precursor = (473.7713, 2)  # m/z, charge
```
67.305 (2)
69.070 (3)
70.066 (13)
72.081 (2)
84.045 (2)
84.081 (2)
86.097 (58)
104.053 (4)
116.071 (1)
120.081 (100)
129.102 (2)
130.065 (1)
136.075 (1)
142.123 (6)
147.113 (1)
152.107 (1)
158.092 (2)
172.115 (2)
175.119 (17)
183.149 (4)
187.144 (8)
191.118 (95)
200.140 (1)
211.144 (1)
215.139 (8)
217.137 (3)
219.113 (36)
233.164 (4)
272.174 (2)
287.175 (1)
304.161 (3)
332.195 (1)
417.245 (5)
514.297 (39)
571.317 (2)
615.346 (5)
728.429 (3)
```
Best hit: AFITPIER
Assignment confidence: 99%
Theoretical neutral mass: 945.5284 Da
Share of listed intensity explained: 90%
Species: Priestia megaterium
Observed mass: 945.528 Da
Fragment matches: {"imm. P": 70.066, "imm. E-H2O": 84.045, "imm. L/I": 86.097, "imm. F": 120.081, "y1-NH3": 158.092, "y1": 175.119, "int PI-CO": 183.149, "int IT-CO": 187.144, "a2": 191.118, "int PI": 211.144, "int IT": 215.139, "b2": 219.113, "y2": 304.161, "b3": 332.195, "y3": 417.245, "y4": 514.297, "y5": 615.346, "y6": 728.429}

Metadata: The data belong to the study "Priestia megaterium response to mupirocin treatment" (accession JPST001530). The sample under study is from Priestia megaterium NBRC 15308 = ATCC 14581. Sample details: strain: NBRC 15308 (ATCC 14581). enzyme=trypsin. Instrument of acquisition: Q Exactive.